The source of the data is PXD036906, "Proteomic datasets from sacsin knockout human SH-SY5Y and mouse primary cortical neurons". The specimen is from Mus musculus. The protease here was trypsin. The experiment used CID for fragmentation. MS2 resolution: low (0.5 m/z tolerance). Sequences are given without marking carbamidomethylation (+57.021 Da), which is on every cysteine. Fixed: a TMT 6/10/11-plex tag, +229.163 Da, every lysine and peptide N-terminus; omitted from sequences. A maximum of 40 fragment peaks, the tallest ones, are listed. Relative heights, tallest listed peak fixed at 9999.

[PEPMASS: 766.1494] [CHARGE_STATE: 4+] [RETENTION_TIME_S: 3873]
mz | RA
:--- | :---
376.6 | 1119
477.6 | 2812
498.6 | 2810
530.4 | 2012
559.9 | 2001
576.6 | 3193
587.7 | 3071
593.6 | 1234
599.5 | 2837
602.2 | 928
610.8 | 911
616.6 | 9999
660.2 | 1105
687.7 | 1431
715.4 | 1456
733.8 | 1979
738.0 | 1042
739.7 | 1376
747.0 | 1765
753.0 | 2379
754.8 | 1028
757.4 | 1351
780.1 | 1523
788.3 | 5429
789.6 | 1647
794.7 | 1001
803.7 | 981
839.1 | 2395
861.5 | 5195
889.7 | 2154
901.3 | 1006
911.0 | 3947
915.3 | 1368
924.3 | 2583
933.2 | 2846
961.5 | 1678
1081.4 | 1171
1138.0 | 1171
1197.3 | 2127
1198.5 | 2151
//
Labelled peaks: 788.3 = y(8), 901.3 = y(9), 599.5 = y(12) 2+, 747.0 = b(12) 2+, 803.7 = b(13) 2+, 839.1 = b(14) 2+, 889.7 = b(15) 2+, 933.2 = b(16) 2+, 1081.4 = b(19) 2+, 1138.0 = b(20) 2+
Proposed peptides:
- GEHTQNVPLSVTLATSPAQLPSADGADR 0.90
Modified residues: only the fixed ones | Formula: C127[13C]4H214N37[15N]O46 | Precursor mass error: +0.2 ppm | Cleavages seen: 7 of 27 | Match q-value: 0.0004 | Protein: Dual E2 ubiquitin-conjugating enzyme/E3 ubiquitin-protein ligase BIRC6 (Birc6, O88738) | Residues: 363-390 | Taxon: Mus musculus | Precursor neutral mass: 3060.568 Da | Order not shown by the fragments: G1-T12, P17-Q19, P21-R28